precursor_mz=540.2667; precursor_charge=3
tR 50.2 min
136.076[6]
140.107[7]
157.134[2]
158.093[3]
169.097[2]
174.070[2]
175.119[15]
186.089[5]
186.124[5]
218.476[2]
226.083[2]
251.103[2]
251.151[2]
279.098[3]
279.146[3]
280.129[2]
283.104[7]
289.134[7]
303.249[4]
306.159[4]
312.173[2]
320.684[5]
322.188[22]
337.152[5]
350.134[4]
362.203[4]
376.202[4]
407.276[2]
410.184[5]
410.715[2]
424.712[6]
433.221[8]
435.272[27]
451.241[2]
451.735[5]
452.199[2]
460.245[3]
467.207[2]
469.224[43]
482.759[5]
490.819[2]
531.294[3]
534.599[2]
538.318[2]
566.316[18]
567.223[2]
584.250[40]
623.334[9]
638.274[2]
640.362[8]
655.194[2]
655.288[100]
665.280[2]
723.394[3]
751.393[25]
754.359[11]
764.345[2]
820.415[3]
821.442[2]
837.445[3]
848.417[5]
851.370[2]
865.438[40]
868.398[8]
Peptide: K[+56.0262]HIMGQNVADYMR
Probability correct: 0.75
Lower-ranked matches: [+56.0262]-KHIMGQNVADYMR - 0.10
Protein: Large ribosomal subunit protein uL18 (RPL5, P46777)
Observed mass: 1617.778 Da
Ions assigned under the best match: 655.288 is y5, 469.224 is y3, 865.438 is b7, 584.250 is y4, 435.272 is b3, 751.393 is b6, 322.188 is b2, 566.316 is b4, 175.119 is y1, 754.359 is y6, 623.334 is b5, 868.398 is y7, 433.221 is b7(2+), 289.134 is y2-NH3, 424.712 is b7-NH3(2+), 136.076 is imm. Y, 186.089 is internal-GQ, 482.759 is b8(2+), 848.417 is b7-NH3, 376.202 is b6(2+), 350.134 is internal-ADY, 306.159 is y2, 837.445 is a7, 723.394 is a6, 158.093 is y1-NH3, 279.098 is internal-DY, 567.223 is y4-NH3, 251.151 is internal-HI, 157.134 is a1, 312.173 is b5(2+), 407.276 is a3, 538.318 is a4, 851.370 is y7-NH3, 251.103 is internal-DY-CO, 452.199 is y3-NH3

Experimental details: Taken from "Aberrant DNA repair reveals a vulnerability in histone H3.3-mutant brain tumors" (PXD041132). organism=Homo sapiens. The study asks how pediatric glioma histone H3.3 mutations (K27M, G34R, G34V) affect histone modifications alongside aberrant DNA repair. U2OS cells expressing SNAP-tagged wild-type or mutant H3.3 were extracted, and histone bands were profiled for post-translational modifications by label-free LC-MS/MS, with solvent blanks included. Sample details: strain: U2OS; material: cells (histone gel bands from total extract). Enzyme used for proteolysis: trypsin. Setup: Q Exactive HF, HCD.